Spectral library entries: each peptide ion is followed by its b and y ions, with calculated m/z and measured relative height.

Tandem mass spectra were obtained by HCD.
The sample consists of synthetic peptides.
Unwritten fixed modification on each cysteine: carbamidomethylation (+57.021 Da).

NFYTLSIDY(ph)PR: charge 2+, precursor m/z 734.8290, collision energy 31
(175.119, 50) [y1]
(262.119, 440) [b2]
(272.172, 140) [y2]
(425.182, 360) [b3]
(515.201, 350) [y3]
(526.230, 80) [b4]
(604.273, 30) [y9(2+)]
(630.228, 280) [y4]
(743.312, 290) [y5]
(830.344, 999) [y6]
(943.428, 470) [y7]
(1044.476, 709) [y8]
(1207.539, 490) [y9]

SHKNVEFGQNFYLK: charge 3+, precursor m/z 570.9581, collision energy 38
(147.113, 559) [y1]
(177.100, 50) [b3(2+)]
(225.098, 999) [b2]
(234.122, 200) [b4(2+)]
(260.197, 430) [y2]
(283.656, 50) [b5(2+)]
(348.177, 70) [b6(2+)]
(353.193, 170) [b3]
(421.711, 40) [b7(2+)]
(423.260, 440) [y3]
(450.222, 70) [b8(2+)]
(467.236, 300) [b4]
(514.251, 50) [b9(2+)]
(566.305, 200) [b5]
(570.329, 310) [y4]
(573.285, 30) [y9(2+)]
(644.807, 30) [b11(2+)]
(684.372, 280) [y5]
(695.347, 210) [b6]
(812.430, 100) [y6]
(842.416, 50) [b7]
(869.452, 370) [y7]
(899.437, 40) [b8]
(1016.520, 180) [y8]
(1027.496, 20) [b9]
(1141.538, 20) [b10]
(1145.563, 20) [y9]

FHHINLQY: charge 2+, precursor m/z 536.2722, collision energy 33
(182.081, 719) [y1]
(285.135, 270) [b2]
(310.140, 90) [y2]
(325.164, 809) [b5(2+)]
(381.706, 549) [b6(2+)]
(422.194, 709) [b3]
(445.735, 130) [b7(2+)]
(535.278, 290) [b4]
(649.320, 999) [b5]
(762.405, 599) [b6]
(787.410, 20) [y6]
(890.463, 150) [b7]

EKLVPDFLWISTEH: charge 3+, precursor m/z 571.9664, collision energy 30
(156.077, 190) [y1]
(258.145, 70) [b2]
(285.119, 60) [y2]
(293.645, 50) [y5(2+)]
(371.229, 80) [b3]
(386.167, 160) [y3]
(386.685, 120) [y6(2+)]
(415.226, 50) [b7(2+)]
(443.227, 20) [y7(2+)]
(470.297, 260) [b4]
(473.199, 939) [y4]
(586.283, 999) [y5]
(622.801, 20) [y10(2+)]
(682.377, 230) [b6]
(772.362, 929) [y6]
(829.445, 569) [b7]
(885.446, 90) [y7]
(942.529, 330) [b8]
(1128.609, 80) [b9]

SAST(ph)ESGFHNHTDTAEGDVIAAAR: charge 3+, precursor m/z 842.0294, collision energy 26
(159.076, 170) [b2]
(246.108, 110) [b3]
(388.230, 180) [y4]
(501.314, 230) [y5]
(600.383, 200) [y6]
(618.227, 110) [b11(2+)]
(668.751, 110) [b12(2+)]
(713.850, 180) [y14(2+)]
(715.410, 160) [y7]
(726.265, 210) [b13(2+)]
(770.871, 130) [y15(2+)]
(772.431, 529) [y8]
(776.789, 120) [b14(2+)]
(812.307, 210) [b15(2+)]
(839.401, 330) [y16(2+)]
(876.828, 310) [b16(2+)]
(901.474, 460) [y9]
(912.935, 130) [y17(2+)]
(941.446, 490) [y18(2+)]
(962.853, 270) [b18(2+)]
(972.511, 150) [y10]
(984.962, 999) [y19(2+)]
(1049.483, 330) [y20(2+)]
(1073.559, 290) [y11]
(1188.585, 310) [y12]
(1289.633, 180) [y13]

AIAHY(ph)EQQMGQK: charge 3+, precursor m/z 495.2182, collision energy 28
(147.113, 300) [y1]
(185.128, 260) [b2]
(275.171, 30) [y2]
(332.193, 310) [y3]
(383.152, 50) [b6(2+)]
(447.181, 170) [b7(2+)]
(463.233, 430) [y4]
(591.292, 170) [y5]
(614.744, 190) [y9(2+)]
(650.263, 999) [y10(2+)]
(706.805, 90) [y11(2+)]
(765.297, 190) [b6]
(848.393, 40) [y7]
(893.355, 160) [b7]
(1021.414, 60) [b8]
(1091.423, 130) [y8]

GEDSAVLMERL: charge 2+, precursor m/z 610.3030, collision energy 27
(132.102, 90) [y1]
(187.071, 280) [b2]
(288.203, 80) [y2]
(302.098, 170) [b3]
(389.130, 100) [b4]
(417.246, 180) [y3]
(460.167, 160) [b5]
(548.286, 509) [y4]
(559.236, 160) [b6]
(661.370, 999) [y5]
(672.320, 40) [b7]
(760.439, 719) [y6]
(831.476, 340) [y7]
(918.508, 260) [y8]
(1033.535, 380) [y9]

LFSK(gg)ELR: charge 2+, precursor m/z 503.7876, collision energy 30
(175.119, 60) [y1]
(261.160, 120) [b2]
(288.203, 110) [y2]
(330.195, 10) [y4(2+)]
(373.711, 100) [y5(2+)]
(417.246, 70) [y3]
(447.246, 160) [y6(2+)]
(659.383, 120) [y4]
(746.416, 999) [y5]
(893.484, 300) [y6]

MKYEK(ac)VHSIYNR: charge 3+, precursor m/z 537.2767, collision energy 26
(175.119, 10) [y1]
(260.143, 70) [b2]
(395.204, 30) [y6(2+)]
(423.206, 20) [b3]
(452.225, 30) [y3]
(479.744, 30) [b7(2+)]
(523.260, 20) [b8(2+)]
(529.791, 70) [y8(2+)]
(565.309, 30) [y4]
(594.312, 110) [y9(2+)]
(652.341, 100) [y5]
(675.844, 999) [y10(2+)]
(739.891, 220) [y11(2+)]
(789.400, 70) [y6]
(821.423, 10) [b6]
(888.469, 30) [y7]